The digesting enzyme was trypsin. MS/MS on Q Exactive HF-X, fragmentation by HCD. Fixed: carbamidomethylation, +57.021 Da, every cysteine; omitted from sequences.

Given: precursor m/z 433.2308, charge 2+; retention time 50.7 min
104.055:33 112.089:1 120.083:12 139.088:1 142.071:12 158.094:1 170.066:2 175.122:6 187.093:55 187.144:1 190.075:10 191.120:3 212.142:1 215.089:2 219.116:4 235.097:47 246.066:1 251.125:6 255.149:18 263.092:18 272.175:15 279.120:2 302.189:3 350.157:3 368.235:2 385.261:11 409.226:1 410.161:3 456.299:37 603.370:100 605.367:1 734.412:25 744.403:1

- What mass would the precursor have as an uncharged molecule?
  864.447 Da. Working: subtract the proton mass 1.00728 from the m/z, then multiply by 2.

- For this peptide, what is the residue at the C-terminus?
  Arginine (R)

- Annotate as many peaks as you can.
  175.122: y1 +R, 272.175: y2 +P, 385.261: y3 +I, 456.299: y4 +A, 603.370: y5 +F, 302.189: y5++, 734.412: y6 +M, 263.092: b2 +MM, 410.161: b3 +F, 158.094: y1-NH3, 255.149: y2-NH3, 368.235: y3-NH3, 235.097: a2, 191.120: FA-CO internal, 219.116: FA internal, 251.125: MF-CO internal, 279.120: MF internal, 350.157: MFA internal, 104.055: imm M, 112.089: imm R-NH3, 120.083: imm F

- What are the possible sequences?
  MMFAIPR (prob. 99%)

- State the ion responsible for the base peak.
  m/z 603.370, ion y5, the last 5 residues (FAIPR), charge 1+.

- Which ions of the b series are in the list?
  b2 and b3.

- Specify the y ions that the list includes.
  y1, y2, y3, y4, y5 and y6.

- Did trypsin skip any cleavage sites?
  The peptide contains none.